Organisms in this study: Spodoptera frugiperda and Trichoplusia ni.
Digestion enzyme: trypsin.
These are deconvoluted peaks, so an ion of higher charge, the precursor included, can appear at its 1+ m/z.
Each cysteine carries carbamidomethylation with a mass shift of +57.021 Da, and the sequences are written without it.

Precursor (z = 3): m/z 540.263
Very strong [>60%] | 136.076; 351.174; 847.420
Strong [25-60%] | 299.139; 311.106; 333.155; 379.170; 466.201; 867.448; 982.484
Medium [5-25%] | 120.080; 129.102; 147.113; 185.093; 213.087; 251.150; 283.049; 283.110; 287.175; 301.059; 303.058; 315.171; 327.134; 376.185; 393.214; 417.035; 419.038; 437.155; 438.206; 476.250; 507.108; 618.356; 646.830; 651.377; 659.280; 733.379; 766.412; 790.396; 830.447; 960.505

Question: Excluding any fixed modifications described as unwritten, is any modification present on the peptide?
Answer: Yep: deamidation on N9.

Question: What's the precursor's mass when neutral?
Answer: By the relation M = (m/z − 1.00728) × 3, M is 1617.767 Da.

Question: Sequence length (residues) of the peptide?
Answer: Residues: 14.

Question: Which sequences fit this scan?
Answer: YYFGQIGGN(+0.98)DEVKK (confidence 95%)

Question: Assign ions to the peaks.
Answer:
mz,ion
120.080,F immonium
129.102,y(1)-H2O+
136.076,Y immonium
147.113,y(1)+
299.139,a(2)+
327.134,b(2)+
333.155,int. FGQ
618.356,y(5)+
646.830,y(12)++
659.280,b(5)+
733.379,y(6)+
790.396,y(7)+
847.420,y(8)+
960.505,y(9)+

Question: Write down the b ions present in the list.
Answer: b2 and b5.

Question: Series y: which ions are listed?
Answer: y1, y5, y6, y7, y8, y9 and y12.

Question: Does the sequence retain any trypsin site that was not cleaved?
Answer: The enzyme failed to cut after K13, giving a count of 1.